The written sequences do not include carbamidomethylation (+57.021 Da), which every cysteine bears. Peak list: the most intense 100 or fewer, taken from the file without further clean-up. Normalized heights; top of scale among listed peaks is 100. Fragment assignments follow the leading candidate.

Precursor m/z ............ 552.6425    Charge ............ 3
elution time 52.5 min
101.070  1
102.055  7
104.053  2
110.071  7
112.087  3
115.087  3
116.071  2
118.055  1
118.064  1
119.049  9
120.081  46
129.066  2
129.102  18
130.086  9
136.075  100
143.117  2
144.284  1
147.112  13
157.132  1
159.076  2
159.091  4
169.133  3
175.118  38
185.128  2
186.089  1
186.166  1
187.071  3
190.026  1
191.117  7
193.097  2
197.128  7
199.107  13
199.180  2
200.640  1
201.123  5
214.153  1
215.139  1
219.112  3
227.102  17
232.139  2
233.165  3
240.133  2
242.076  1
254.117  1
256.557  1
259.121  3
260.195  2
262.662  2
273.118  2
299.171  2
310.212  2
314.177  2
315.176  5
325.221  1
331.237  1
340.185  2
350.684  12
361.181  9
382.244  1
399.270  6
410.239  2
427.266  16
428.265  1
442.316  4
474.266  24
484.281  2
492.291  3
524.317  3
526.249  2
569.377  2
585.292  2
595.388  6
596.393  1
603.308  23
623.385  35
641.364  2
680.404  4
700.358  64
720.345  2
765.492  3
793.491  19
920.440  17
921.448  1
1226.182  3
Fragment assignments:
y1+ +R: 175.118
y3+ +AD: 361.181
y4+ +L: 474.266
y5+ +E: 603.308
y6+ +P: 700.358
y6++: 350.684
y8+ +GY: 920.440
b3+ +KGQ: 314.177
b4+ +I: 427.266
b5+ +P: 524.317
b5++: 262.662
b6+ +V: 623.385
b8+ +IG: 793.491
y2-NH3+: 273.118
y5-H2O+: 585.292
b4-NH3+: 410.239
a4+: 399.270
a6+: 595.388
a8+: 765.492
internal-LA-CO: 157.132
internal-AD-CO: 159.076
internal-PV-CO: 169.133
internal-LA: 185.128
internal-GQ: 186.089
internal-AD: 187.071
internal-PV: 197.128
internal-PE-CO: 199.107
internal-PE: 227.102
internal-GQI: 299.171
internal-IPV: 310.212
internal-PEL: 340.185
internal-PELAD: 526.249
Q immonium: 101.070
E immonium: 102.055
R-NH3 immonium: 112.087
Y immonium: 136.075
a6+ isotope: 596.393
y8+ isotope: 921.448
Putative IDs:
- KGQIPVIGYPELADR [near certain]
Modified residues: none
Chemical formula: C75H122N20O22
Monoisotopic mass: 1654.9043 Da
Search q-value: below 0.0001
Source protein: CpXC domain-containing protein (HMPREF9195_01897, A0AA87NP76)
Position in protein: 102-116
Neutral mass: 1654.906 Da
Residues the ladder does not order: K1-Q3, A13-D14

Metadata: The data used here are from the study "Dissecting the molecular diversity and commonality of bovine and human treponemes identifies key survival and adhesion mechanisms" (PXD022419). Conditions of this sample: material: cell pellet. Proteolysis: trypsin. Acquisition was done on Q Exactive.